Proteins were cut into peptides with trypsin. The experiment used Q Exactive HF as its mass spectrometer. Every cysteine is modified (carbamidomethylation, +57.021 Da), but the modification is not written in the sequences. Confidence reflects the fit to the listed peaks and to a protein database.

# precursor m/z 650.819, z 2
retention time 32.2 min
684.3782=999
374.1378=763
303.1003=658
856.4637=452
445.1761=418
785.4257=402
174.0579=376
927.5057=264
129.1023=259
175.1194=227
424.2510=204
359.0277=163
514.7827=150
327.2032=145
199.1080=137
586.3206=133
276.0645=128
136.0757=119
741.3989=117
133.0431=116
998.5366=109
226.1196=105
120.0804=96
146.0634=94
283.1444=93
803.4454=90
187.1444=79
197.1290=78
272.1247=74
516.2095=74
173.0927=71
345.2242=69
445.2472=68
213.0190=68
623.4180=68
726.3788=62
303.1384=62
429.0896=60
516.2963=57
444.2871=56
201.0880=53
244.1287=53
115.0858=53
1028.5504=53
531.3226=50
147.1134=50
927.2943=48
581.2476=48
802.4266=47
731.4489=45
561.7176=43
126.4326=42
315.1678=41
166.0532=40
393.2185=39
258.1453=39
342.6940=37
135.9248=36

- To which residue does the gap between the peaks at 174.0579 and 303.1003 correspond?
  A difference of 129.0424 is observed; it matches glutamate (E), residue mass 129.0426.

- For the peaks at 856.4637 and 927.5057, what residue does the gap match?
  Delta = 71.0420; match: alanine (A) (residue mass 71.0371).

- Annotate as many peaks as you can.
  - 175.1194: y1 +R
- 445.2472: y5
- 516.2963: y6 +A
- 684.3782: y8 +PA
- 342.6940: y8^2
- 785.4257: y9 +T
- 393.2185: y9^2
- 856.4637: y10 +A
- 927.5057: y11 +A
- 998.5366: y12 +A
- 174.0579: b1 +(ac)-M
- 303.1003: b2 +E
- 374.1378: b3 +A
- 445.1761: b4 +A
- 516.2095: b5 +A
- 146.0634: a1
- 173.0927: internal-AT
- 199.1080: internal-TP
- 201.0880: internal-EA
- 226.1196: internal-AAT-H2O
- 244.1287: internal-AAT
- 272.1247: internal-EAA
- 315.1678: internal-AAAT

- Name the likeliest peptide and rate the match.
  (ac)-MEAAATPAAAGAAR
Reliability: 99%

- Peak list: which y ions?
  y1, y5, y6, y8, y9, y10, y11 and y12.

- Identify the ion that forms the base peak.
  The signal at m/z 684.3782 is annotated y8: the last 8 residues (PAAAGAAR), charge 1+.

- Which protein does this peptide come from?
  Neutral amino acid uniporter 4 (SLC36A4, Q6YBV0), residues 1 to 14.